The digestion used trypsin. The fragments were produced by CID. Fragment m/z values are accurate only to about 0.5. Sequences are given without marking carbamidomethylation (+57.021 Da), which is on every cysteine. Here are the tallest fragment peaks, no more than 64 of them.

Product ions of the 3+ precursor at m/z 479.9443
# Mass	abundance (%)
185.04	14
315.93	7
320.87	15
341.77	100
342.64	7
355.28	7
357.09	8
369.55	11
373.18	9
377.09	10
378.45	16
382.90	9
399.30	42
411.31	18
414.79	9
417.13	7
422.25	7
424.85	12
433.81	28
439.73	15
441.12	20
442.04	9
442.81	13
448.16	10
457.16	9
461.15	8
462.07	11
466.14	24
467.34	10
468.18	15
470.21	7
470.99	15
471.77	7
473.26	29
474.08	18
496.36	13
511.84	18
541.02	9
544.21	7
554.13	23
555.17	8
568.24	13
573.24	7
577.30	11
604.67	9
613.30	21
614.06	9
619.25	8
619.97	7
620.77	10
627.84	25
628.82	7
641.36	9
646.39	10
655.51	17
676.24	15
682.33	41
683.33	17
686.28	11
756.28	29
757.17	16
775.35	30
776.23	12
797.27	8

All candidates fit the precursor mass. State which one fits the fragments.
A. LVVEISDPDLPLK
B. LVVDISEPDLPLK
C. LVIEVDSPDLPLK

Option A: LVVEISDPDLPLK.

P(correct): 99%
Assigned peaks: y3 = 357.09 | y4 = 470.21 | y6 = 682.33 | y6++ = 341.77 | y7 = 797.27 | y7++ = 399.30 | y8++ = 442.81 | y11++ = 613.30 | b4 = 441.12 | b5 = 554.13 | b6 = 641.36 | b7 = 756.28 | b12++ = 646.39 | y5-NH3 = 568.24 | a2 = 185.04 | b5 13C = 555.17 | y6 13C = 683.33 | b7 13C = 757.17